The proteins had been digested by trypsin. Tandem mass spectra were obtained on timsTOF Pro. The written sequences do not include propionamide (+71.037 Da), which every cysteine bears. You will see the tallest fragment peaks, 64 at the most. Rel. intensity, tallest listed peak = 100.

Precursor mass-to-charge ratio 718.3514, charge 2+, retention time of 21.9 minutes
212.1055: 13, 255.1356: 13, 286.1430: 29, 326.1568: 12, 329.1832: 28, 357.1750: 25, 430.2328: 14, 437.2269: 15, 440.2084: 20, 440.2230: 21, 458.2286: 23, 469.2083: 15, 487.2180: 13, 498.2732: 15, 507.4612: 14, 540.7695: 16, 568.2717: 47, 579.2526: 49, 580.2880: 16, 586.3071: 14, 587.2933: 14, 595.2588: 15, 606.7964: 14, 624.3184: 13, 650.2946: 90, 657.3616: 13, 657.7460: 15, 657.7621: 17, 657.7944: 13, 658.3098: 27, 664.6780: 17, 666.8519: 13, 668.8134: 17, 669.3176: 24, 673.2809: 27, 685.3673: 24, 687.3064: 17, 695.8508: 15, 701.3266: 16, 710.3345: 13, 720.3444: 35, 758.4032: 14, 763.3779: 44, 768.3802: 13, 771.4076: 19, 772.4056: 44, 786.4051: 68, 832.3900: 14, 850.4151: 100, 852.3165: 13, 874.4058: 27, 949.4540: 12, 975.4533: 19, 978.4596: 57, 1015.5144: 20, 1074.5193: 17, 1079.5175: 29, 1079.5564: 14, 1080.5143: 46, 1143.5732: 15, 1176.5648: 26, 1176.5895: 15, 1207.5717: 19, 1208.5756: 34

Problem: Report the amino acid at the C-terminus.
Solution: The residue is arginine (R).

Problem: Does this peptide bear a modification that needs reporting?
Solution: Yes, it is modified: oxidation on M12.

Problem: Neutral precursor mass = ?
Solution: 1434.688 Da, which is the difference m/z − 1.00728 multiplied by 2.

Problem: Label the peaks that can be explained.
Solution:
ion	m/z
b3	286.1430
a4	329.1832
b4	357.1750
a5	430.2328
b5-H2O	440.2084
b5	458.2286
b6-H2O	568.2717
y4	579.2526
y5	650.2946
y12++	668.8134
y12++ 13C	669.3176
a8	758.4032
y6	763.3779
b8-H2O	768.3802
b8	786.4051
y7-H2O	832.3900
y7	850.4151
y8	978.4596
y9-CH4SO	1015.5144
y9	1079.5175
y11-CH4SO	1143.5732
y11	1207.5717

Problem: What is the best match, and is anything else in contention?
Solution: VEGATQSLAEQM(ox)R, 0.99

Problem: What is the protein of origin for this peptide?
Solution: Sequestosome-1 (SQSTM1, Q13501), residues 300 to 312.

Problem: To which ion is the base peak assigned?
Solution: Peak at m/z 850.4151, assigned y7: the last 7 residues (SLAEQMR), charge 1+.

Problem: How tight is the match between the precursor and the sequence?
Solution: The error is +7.6 ppm, given a calculated m/z of 718.3459.